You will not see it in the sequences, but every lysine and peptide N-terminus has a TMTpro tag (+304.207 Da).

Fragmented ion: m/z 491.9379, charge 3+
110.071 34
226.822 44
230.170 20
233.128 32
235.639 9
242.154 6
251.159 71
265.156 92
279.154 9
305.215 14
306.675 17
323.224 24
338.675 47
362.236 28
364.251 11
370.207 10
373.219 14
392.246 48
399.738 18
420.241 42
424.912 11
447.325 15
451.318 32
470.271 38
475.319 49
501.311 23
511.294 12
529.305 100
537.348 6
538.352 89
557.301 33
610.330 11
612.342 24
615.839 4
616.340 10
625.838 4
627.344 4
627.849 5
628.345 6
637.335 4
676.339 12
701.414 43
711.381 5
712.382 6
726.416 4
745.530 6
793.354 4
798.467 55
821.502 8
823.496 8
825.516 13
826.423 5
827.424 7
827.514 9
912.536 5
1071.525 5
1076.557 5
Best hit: SHM[+15.9949]PYSK
Probability correct: 99%
Chemical formula: C53[13C]14H106N12[15N]4O18S
Calculated monoisotopic mass: 1472.7943 Da
Share of listed intensity explained: 51%
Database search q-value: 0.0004
Order not shown by the fragments: none
Peak assignments: 529.305 -> b2; 265.156 -> b2^2; 538.352 -> y2; 798.467 -> y4; 392.246 -> b1; 338.675 -> b3^2; 701.414 -> y3; 110.071 -> H immonium; 451.318 -> y1; 612.342 -> b3-CH4SO; 501.311 -> a2; 399.738 -> y4^2; 305.215 -> tag ion; 676.339 -> b3; 511.294 -> b2-H2O; 364.251 -> a1

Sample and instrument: Enzymatic digestion was performed using trypsin. The peptides were measured on Orbitrap Fusion Lumos.